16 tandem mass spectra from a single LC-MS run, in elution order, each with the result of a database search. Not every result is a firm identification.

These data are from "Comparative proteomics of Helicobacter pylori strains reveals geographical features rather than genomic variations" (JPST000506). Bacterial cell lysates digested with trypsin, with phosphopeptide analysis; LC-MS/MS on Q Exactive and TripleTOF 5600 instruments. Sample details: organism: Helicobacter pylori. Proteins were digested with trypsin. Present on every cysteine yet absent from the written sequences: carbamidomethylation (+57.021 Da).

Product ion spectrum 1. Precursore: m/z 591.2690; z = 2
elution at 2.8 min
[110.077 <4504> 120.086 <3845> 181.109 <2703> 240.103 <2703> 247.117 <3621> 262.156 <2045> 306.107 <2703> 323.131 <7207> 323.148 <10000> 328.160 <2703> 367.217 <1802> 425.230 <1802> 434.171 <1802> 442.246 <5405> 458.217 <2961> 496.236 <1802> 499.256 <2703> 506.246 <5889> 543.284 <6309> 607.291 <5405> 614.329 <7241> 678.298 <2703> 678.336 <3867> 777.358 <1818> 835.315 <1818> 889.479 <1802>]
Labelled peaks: 262.156 is y2 | 323.131 is b3-18 | 506.246 is y4 | 607.291 is y5 | 614.329 is y6-64 | 678.336 is y6
Potential peptides:
#1 EPNYATPM(ox)SR | probable, 90%
Calculated mass: 1180.5183 Da
Matched intensity: 33%
Residues whose order the peaks leave open: E1-Y4, P7-M8, S9-R10

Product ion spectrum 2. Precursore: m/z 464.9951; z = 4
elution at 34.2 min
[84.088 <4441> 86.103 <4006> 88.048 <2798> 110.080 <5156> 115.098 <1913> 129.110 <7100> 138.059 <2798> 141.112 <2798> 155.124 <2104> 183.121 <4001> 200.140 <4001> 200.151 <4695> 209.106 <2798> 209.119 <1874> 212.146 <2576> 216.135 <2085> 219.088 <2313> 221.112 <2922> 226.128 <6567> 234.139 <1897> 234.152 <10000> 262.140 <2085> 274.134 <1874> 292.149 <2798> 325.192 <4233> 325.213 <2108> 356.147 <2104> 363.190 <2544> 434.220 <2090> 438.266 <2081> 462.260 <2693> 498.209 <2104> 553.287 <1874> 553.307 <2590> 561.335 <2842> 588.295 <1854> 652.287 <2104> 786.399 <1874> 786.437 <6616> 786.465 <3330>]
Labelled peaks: 200.140 is a2 | 216.135 is y2-18 | 462.260 is y4 | 561.335 is y5 | 786.437 is y7
Potential peptides:
#1 NIAM(ox)HAAAM(ox)KPQVLDSK | uncertain, 60%
#2 anything else | uncertain, 40%

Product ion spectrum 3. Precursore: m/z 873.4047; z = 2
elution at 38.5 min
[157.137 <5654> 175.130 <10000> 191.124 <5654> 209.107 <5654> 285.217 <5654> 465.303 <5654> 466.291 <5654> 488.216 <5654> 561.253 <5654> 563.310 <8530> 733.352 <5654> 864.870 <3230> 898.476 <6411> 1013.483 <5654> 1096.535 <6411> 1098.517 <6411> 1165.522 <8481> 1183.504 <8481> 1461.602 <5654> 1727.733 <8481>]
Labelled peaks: 488.216 is y4-18 | 733.352 is y6 | 1013.483 is b8 | 1165.522 is y10-18 | 1183.504 is y10 | 1461.602 is y12
Potential peptides:
#1 RKYDEAYSLNSEDR | uncertain, 60%
#2 anything else | uncertain, 40%

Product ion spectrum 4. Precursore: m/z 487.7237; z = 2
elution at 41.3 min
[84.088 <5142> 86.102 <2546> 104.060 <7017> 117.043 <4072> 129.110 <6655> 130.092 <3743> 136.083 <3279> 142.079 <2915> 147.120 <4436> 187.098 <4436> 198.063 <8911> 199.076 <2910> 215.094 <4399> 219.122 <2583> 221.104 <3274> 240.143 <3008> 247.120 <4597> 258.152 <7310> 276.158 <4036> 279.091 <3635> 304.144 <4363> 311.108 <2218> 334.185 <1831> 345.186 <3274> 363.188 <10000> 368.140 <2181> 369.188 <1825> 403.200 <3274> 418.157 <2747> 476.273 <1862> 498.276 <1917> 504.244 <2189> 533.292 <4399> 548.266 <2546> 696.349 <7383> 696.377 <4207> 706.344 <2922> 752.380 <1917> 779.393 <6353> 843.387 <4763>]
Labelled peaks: 276.158 is y2 | 363.188 is y3 | 476.273 is y4 | 533.292 is y5 | 696.349 is y6 | 779.393 is y7-64 | 843.387 is y7
Potential peptides:
#1 MM(ox)YGISEK | favoured, 80%
#2 M(ox)MYGISEK | outside chance, 20%

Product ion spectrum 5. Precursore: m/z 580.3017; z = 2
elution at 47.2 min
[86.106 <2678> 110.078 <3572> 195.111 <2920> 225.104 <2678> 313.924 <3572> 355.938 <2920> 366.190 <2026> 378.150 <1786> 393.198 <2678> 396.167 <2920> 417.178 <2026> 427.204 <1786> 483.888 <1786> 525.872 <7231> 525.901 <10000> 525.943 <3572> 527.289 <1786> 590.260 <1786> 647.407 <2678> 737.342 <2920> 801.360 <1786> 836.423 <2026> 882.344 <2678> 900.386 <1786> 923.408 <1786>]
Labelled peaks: 590.260 is b5 | 737.342 is b6 | 836.423 is y6 | 900.386 is b7
Potential peptides:
#1 HSVHEFYIK | probable, 90%
Calculated mass: 1158.5822 Da
Matched intensity: 12%
Residues whose order the peaks leave open: H1-V3, H4-E5, I8-K9

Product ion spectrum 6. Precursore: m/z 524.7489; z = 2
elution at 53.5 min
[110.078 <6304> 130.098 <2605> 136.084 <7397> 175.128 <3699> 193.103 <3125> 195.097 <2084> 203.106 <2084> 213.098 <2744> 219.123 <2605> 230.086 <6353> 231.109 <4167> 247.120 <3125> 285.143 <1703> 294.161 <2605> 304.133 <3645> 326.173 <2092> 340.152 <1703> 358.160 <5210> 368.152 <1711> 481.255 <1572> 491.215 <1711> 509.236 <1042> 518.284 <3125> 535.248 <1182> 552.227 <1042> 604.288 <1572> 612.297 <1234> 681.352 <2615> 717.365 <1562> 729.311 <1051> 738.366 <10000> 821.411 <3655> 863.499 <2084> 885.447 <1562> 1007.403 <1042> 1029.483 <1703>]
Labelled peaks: 518.284 is y4 | 681.352 is y5 | 738.366 is y6 | 821.411 is y7-64
Potential peptides:
#1 YM(ox)GYLTER | probable, 90%
Calculated mass: 1047.4695 Da
Matched intensity: 19%
Residues whose order the peaks leave open: Y1-M2, L5-R8

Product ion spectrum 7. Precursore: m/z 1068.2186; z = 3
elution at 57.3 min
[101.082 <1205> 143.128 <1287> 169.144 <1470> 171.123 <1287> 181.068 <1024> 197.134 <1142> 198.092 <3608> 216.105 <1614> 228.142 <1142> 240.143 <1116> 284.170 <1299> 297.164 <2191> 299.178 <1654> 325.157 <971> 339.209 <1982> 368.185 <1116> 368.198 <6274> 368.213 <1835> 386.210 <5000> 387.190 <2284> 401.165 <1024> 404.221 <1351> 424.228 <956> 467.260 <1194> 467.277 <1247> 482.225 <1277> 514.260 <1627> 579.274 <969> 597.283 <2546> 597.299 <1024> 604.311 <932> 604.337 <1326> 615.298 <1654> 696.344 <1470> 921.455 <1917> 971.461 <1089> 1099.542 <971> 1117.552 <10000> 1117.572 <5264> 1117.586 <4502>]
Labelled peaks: 386.210 is y3-18 | 387.190 is y3-17 | 404.221 is y3 | 604.337 is y5 | 615.298 is int PVSTET | 921.455 is y8 | 1099.542 is y10-18 | 1117.572 is y10
Potential peptides:
#1 HNM(ox)DKETVAGDVSAKTVQSAPVSTETVQEK | uncertain, 60%
#2 anything else | uncertain, 40%

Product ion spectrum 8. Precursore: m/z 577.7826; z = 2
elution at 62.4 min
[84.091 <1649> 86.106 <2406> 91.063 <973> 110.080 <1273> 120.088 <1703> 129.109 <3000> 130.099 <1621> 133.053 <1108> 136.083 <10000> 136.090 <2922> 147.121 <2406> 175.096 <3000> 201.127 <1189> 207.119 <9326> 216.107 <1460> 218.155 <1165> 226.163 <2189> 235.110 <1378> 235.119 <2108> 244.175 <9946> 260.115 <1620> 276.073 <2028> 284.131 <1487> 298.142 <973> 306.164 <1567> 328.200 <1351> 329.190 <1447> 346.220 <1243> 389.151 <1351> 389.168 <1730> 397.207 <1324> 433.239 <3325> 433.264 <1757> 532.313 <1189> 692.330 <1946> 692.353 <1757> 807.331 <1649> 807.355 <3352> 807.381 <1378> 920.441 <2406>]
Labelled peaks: 235.110 is b2 | 433.239 is y4 | 532.313 is y5 | 692.330 is y6 | 807.355 is y7 | 920.441 is y8
Potential peptides:
#1 AYLDCVSQAK | probable, 90%
Calculated mass: 1153.5438 Da
Matched intensity: 14%
Residues whose order the peaks leave open: A1-Y2, S7-K10

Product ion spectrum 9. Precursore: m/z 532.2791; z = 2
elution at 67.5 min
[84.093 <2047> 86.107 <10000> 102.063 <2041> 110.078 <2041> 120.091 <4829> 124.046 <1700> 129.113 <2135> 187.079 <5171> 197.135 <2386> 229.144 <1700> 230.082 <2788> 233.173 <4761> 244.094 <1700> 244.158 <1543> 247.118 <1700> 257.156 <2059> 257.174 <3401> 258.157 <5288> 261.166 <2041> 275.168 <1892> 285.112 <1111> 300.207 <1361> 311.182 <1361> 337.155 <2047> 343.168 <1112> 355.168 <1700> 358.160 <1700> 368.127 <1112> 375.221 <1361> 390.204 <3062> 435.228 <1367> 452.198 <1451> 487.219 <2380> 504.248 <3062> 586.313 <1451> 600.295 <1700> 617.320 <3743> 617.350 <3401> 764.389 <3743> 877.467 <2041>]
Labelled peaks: 275.168 is y2 | 390.204 is y3 | 487.219 is y4-17 | 504.248 is y4 | 600.295 is y5-17 | 617.320 is y5 | 764.389 is y6 | 877.467 is y7
Potential peptides:
#1 GEIFINDQK | secure, 99%
Calculated mass: 1062.5346 Da
Matched intensity: 21%
Residues whose order the peaks leave open: G1-E2, Q8-K9

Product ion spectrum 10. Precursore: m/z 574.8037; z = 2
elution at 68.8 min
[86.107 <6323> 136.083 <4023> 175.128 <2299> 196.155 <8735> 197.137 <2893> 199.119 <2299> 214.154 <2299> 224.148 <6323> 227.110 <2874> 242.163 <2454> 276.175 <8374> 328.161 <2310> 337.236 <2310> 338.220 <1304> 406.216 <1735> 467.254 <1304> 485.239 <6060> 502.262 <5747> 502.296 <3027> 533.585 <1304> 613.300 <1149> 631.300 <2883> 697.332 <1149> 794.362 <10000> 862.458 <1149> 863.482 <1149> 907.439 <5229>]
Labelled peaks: 214.154 is a2 | 485.239 is y4-17 | 502.262 is y4 | 613.300 is y5-18 | 631.300 is y5 | 794.362 is y6 | 907.439 is y7
Potential peptides:
#1 QIIYEPETR | secure, 99%
Calculated mass: 1147.5873 Da
Matched intensity: 35%
Residues whose order the peaks leave open: Q1-I2, P6-R9

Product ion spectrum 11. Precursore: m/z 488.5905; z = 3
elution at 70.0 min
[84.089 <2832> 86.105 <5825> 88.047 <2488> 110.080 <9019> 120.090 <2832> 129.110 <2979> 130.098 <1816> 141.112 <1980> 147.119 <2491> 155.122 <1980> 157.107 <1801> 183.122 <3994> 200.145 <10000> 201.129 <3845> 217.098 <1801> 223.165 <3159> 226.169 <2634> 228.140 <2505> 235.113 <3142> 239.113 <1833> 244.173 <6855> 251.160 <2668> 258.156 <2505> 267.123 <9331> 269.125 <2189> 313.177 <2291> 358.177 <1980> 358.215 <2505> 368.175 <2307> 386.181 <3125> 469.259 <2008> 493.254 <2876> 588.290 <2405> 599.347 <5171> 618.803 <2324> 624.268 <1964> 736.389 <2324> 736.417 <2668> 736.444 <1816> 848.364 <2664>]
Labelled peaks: 358.215 is y3 | 599.347 is y5 | 618.803 is y10^2+ | 736.417 is y6 | 848.364 is b7-17
Potential peptides:
#1 NLDFTHHIQNPK | probable, 90%
Calculated mass: 1462.7317 Da
Matched intensity: 12%
Residues whose order the peaks leave open: N1-L2, D3-H6, I8-Q9, N10-K12

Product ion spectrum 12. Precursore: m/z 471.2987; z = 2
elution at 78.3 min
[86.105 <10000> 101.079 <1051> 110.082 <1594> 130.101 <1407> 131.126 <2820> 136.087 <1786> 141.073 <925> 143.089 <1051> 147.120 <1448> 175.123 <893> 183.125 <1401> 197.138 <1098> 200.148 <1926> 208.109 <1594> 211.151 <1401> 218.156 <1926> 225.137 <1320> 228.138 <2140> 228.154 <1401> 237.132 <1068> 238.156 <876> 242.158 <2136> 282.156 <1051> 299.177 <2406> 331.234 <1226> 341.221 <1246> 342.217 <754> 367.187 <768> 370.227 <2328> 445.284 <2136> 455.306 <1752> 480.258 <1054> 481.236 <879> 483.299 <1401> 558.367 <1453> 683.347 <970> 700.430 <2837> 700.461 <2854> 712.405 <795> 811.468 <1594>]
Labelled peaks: 331.234 is y3 | 445.284 is y4 | 558.367 is y5 | 700.430 is y7 | 811.468 is y8-17
Potential peptides:
#1 LQAALNLAK | probable, 90%
Calculated mass: 940.5706 Da
Matched intensity: 13%
Residues whose order the peaks leave open: L1-Q2, L7-K9

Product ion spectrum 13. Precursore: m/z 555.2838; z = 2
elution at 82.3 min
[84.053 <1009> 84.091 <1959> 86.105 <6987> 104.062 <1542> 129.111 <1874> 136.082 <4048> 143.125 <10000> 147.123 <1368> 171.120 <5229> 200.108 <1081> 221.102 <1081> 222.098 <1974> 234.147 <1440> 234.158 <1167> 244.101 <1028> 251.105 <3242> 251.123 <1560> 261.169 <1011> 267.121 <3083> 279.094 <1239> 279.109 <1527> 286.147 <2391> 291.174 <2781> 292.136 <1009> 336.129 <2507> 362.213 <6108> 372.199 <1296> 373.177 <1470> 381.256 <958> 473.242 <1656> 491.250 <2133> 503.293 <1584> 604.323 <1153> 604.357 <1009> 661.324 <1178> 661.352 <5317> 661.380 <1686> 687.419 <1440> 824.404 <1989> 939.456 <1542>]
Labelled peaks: 234.147 is y2 | 473.242 is y5-18 | 491.250 is y5 | 604.323 is y6 | 661.352 is y7 | 824.404 is y8 | 939.456 is y9
Potential peptides:
#1 GLDYGLEAGSK | secure, 99%
Calculated mass: 1108.5401 Da
Matched intensity: 16%
Residues whose order the peaks leave open: G1-L2, E7-G9, S10-K11

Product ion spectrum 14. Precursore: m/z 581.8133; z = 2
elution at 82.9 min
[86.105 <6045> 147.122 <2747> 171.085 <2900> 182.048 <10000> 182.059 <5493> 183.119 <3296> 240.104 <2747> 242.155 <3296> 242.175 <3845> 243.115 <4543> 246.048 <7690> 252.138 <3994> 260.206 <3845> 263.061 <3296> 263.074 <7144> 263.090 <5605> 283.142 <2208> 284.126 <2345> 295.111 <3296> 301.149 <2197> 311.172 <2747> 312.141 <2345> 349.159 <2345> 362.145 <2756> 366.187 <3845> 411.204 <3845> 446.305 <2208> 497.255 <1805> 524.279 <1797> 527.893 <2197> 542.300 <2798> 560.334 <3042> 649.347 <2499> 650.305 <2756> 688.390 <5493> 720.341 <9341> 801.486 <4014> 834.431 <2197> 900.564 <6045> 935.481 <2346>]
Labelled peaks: 263.074 is b2 | 362.145 is b3 | 446.305 is y4 | 560.334 is y5 | 688.390 is y6 | 801.486 is y7 | 900.564 is y8
Potential peptides:
#1 DM(ox)VLQNSVIK | secure, 99%
Calculated mass: 1161.6064 Da
Matched intensity: 20%
Residues whose order the peaks leave open: D1-M2, S7-K10

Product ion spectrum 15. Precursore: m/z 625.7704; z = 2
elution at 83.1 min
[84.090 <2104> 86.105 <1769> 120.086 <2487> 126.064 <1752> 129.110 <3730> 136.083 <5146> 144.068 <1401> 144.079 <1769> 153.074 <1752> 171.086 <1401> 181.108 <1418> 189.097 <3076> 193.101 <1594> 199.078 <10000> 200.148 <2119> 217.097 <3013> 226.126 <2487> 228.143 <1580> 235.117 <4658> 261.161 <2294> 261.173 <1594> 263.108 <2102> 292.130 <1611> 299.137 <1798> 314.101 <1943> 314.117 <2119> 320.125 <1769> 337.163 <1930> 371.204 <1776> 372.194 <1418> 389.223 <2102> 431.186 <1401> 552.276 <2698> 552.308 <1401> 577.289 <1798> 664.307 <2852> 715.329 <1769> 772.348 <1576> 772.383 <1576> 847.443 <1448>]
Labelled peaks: 261.161 is y2 | 314.101 is b3-18 | 371.204 is y3-18 | 372.194 is y3-17 | 552.276 is y4 | 715.329 is y5 | 772.348 is y6
Potential peptides:
#1 DTDFGYYQNK | probable, 90%
Calculated mass: 1249.5251 Da
Matched intensity: 15%
Residues whose order the peaks leave open: D1-F4, Y7-Q8, N9-K10

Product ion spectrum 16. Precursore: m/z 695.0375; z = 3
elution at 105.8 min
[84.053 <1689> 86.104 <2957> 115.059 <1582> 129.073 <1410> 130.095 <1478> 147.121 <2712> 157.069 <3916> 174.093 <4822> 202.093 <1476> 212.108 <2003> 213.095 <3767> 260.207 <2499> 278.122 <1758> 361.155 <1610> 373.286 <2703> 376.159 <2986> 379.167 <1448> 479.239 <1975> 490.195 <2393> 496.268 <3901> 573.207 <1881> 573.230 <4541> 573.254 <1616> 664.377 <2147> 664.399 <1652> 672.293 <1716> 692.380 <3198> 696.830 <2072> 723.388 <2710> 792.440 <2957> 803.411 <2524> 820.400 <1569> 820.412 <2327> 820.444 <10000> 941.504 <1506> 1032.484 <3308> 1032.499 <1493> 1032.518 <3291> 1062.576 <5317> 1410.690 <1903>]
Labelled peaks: 373.286 is y3 | 941.504 is y16^2+ | 1062.576 is y9
Potential peptides:
#1 NSPNQRPVQPDYNTVIIK | uncertain, 60%
#2 anything else | uncertain, 40%